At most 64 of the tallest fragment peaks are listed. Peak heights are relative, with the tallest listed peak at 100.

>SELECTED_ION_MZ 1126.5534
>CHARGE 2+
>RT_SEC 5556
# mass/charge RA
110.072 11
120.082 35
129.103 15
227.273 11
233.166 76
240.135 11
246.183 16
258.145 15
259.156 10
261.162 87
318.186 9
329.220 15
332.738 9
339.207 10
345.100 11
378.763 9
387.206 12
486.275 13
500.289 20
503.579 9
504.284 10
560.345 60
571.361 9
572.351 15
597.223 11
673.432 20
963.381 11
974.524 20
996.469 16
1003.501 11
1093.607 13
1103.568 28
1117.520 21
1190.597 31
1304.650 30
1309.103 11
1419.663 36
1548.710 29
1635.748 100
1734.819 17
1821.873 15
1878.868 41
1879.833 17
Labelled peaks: 246.183 is y2 +VK, 560.345 is y5 +SNL, 673.432 is y6 +I, 974.524 is y8 +DE(cam), 1103.568 is y9 +E, 1190.597 is y10 +S, 1304.650 is y11 +N, 1419.663 is y12 +D, 1548.710 is y13 +E, 1635.748 is y14 +S, 1734.819 is y15 +V, 1878.868 is y17 +GS, 261.162 is b2 +FI, 129.103 is y1-H2O, 500.289 is b5-H2O, 233.166 is a2, 240.135 is int IGS-H2O, 258.145 is int IGS, 120.082 is immonium F
Putative peptide: FIIGSVSEDNSEDE(cam)ISNLVK
How sure: 0.40
Alternatives: FIIGSVSEDNSED(cam)EISNLVK, probability 0.30
Positional isomers that this scan does not fully resolve.
Measured neutral mass: 2251.092 Da

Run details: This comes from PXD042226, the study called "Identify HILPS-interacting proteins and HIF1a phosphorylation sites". The analysed material came from Homo sapiens. Recorded for this sample: material: RNA pull-down eluate; treatment: bait: biotinylated antisense HILPS RNA (control). Digested with trypsin. Fragmentation: HCD; instrument: Q Exactive.